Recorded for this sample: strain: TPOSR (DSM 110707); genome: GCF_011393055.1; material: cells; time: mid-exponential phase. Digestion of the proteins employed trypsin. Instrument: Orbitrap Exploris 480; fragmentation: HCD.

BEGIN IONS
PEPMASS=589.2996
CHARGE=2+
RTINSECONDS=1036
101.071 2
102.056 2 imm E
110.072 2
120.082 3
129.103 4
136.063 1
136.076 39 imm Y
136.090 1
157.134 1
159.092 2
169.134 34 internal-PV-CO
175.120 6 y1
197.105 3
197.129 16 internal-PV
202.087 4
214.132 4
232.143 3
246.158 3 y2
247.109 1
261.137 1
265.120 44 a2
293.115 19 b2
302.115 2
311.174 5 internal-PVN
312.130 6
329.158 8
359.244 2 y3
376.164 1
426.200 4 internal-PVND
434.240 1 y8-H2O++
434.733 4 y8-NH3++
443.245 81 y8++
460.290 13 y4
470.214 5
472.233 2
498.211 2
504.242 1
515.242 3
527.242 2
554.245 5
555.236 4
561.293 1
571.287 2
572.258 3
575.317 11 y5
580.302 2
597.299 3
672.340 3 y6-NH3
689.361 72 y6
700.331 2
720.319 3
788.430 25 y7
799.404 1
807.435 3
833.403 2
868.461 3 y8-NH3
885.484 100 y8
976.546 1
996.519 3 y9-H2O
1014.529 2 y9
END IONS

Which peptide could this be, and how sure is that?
{"YEPVNDTLAR": "99%"}

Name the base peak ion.
The signal at m/z 885.484 is annotated y8: the last 8 residues (PVNDTLAR), charge 1+.

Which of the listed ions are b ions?
b2.